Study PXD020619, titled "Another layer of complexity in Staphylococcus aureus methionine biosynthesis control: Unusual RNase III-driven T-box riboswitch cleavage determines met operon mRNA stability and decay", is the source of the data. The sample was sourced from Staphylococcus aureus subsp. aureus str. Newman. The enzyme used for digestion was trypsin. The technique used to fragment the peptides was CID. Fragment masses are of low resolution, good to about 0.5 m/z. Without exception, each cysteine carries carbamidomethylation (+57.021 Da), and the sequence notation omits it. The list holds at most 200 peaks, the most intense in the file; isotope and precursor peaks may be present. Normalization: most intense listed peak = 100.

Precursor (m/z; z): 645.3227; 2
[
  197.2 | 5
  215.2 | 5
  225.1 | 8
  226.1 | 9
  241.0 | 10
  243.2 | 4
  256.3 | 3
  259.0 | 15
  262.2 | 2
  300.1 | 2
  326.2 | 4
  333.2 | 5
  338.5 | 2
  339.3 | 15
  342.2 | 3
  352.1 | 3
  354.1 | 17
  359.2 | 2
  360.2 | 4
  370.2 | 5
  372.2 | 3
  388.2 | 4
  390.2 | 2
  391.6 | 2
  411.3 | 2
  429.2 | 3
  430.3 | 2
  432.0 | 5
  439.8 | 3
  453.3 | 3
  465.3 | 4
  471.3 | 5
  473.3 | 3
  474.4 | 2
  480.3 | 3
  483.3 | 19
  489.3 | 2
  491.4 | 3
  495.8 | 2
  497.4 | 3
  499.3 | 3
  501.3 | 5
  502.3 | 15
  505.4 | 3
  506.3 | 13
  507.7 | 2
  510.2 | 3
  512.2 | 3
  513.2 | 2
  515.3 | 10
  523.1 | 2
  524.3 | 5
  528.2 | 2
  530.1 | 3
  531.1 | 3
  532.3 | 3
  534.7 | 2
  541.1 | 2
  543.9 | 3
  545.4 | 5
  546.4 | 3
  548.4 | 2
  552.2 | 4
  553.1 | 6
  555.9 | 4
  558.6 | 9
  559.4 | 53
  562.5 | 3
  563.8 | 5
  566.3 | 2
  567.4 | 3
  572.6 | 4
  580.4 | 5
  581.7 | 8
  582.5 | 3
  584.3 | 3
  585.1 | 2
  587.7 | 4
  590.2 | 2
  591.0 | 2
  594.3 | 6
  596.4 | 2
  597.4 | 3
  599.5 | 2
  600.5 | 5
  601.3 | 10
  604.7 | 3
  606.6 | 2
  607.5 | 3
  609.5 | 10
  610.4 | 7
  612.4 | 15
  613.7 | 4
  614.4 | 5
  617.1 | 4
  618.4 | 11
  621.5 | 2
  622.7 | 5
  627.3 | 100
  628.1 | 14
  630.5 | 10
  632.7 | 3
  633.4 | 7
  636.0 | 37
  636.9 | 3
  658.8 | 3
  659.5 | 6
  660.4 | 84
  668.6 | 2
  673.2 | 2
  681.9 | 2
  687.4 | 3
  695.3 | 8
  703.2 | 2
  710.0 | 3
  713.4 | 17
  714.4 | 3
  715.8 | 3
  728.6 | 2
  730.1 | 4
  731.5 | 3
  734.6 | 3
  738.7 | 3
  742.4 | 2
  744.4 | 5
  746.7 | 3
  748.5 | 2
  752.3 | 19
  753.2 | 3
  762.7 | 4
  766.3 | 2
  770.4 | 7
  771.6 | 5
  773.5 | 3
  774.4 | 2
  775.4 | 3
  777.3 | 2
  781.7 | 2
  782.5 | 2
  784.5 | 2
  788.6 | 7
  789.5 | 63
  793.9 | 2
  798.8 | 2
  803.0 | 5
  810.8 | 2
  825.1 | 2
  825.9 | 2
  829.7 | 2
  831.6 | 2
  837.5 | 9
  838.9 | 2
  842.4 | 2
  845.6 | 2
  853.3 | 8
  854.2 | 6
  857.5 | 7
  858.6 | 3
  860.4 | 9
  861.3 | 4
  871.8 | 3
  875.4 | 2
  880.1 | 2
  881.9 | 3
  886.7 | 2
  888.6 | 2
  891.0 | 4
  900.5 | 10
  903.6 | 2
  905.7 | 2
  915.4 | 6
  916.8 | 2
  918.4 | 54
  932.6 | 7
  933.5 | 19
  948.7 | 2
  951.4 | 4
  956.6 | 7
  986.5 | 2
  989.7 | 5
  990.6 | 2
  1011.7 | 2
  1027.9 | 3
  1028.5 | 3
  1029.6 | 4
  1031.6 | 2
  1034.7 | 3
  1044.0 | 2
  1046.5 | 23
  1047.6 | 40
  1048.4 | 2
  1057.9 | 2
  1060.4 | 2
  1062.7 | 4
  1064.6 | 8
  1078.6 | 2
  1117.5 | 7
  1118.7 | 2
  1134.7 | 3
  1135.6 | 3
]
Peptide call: ELEEETGYIAK[Label:13C(6)15N(2)] (0.99)
Mods: a heavy SILAC label on K11
Chemical formula: C50[13C]6H88N10[15N]2O22
Theoretical neutral mass: 1288.6278 Da
Precursor error: +2.4 ppm
Cleavages seen: 8 of 10
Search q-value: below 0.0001
Source protein: ADP-ribose pyrophosphatase (NWMN_1407, A0A0H3K893)
Organism: Staphylococcus aureus
Order not shown by the fragments: E1-L2, A10-K11
Peak identities: 226.1 (y2), 339.3 (y3), 502.3 (y4), 559.4 (y5), 660.4 (y6), 789.5 (y7), 918.4 (y8), 1047.6 (y9), 243.2 (b2), 372.2 (b3), 501.3 (b4), 951.4 (b8), 1064.6 (b9), 900.5 (y8-H2O), 515.3 (y9-H2O²⁺), 354.1 (b3-H2O), 483.3 (b4-H2O), 713.4 (b6-H2O), 770.4 (b7-H2O), 1046.5 (b9-H2O), 215.2 (a2), 636.0 (prec-H2O²⁺), 714.4 (b6-H2O 13C), 1048.4 (y9 13C)